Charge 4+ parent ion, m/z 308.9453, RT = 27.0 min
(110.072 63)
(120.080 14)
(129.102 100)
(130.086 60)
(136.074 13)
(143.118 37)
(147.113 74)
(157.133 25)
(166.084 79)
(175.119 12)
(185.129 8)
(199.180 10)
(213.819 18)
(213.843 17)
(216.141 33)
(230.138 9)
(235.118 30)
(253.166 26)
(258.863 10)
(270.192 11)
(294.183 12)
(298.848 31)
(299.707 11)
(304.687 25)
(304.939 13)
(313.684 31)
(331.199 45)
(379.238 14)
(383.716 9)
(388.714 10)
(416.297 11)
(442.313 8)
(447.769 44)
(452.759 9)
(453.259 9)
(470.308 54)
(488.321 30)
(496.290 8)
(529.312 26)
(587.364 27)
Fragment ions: 147.113 = y1 +K; 416.297 = y3 +LR; 587.364 = y5 +GN; 294.183 = y5^2; 379.238 = y7^2 +GL; 447.769 = y8^2 +H; 298.848 = y8^3; 496.290 = y9^2 +P; 331.199 = y9^3; 216.141 = b6^3; 129.102 = y1-18; 130.086 = y1-17; 230.138 = b4-17^2; 304.687 = parent-17^4; 235.118 = internal PH; 270.192 = internal LR; 110.072 = imm H; 304.939 = parent-17^4 13C
Hits:
  KLPHGLGNLRK	very strong, 99%
Modified residues: none
Chemical formula: C55H97N19O13
Monoisotopic mass: 1231.7513 Da
Intensity explained: 57%
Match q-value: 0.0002
Source protein: Leucine-rich repeat protein SHOC-2 (Shoc2, O88520)
Species: Mus musculus
Precursor neutral mass: 1231.752 Da
Residues the ladder does not order: K1-L2, G5-L6, G7-N8, L9-R10

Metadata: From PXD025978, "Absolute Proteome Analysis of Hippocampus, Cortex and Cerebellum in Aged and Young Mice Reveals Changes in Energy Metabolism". The sample analysed here came from Mus musculus. Experimental condition: strain: C57BL/10J; extract: SDS lysate, MED FASP LysC and trypsin digest. Cleaved with trypsin. Recorded with HCD fragmentation (instrument: Q Exactive HF).